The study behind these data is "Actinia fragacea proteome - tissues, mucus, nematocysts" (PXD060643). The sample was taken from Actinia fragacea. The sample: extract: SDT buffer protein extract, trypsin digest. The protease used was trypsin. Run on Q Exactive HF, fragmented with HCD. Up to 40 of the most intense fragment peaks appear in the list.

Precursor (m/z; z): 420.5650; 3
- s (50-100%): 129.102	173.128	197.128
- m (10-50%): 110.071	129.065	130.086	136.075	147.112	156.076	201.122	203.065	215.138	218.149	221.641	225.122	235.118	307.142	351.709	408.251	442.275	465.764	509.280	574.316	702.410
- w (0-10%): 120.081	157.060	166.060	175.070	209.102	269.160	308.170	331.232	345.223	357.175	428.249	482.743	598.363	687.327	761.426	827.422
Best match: EISDLKDQLAK
Assignment confidence: 0.99
Other candidates: none close
Modified residues: none
Elemental formula: C54H94N14O20
Calculated mass: 1258.6769 Da
Precursor mass error: -2.9 ppm
Bond coverage: 8 of 10
Protein: Rootletin-like isoform X1 (LOC116290534, A0A6P8HCS5)
Peak labels: 147.112 [y1]; 218.149 [y2]; 331.232 [y3]; 574.316 [y5]; 702.410 [y6]; 351.709 [y6^2]; 408.251 [y7^2]; 465.764 [y8^2]; 509.280 [y9^2]; 129.102 [y1-H2O]; 130.086 [y1-NH3]; 201.122 [y2-NH3]; 225.122 [b2-H2O]; 215.138 [a2]; 357.175 [internal DQL]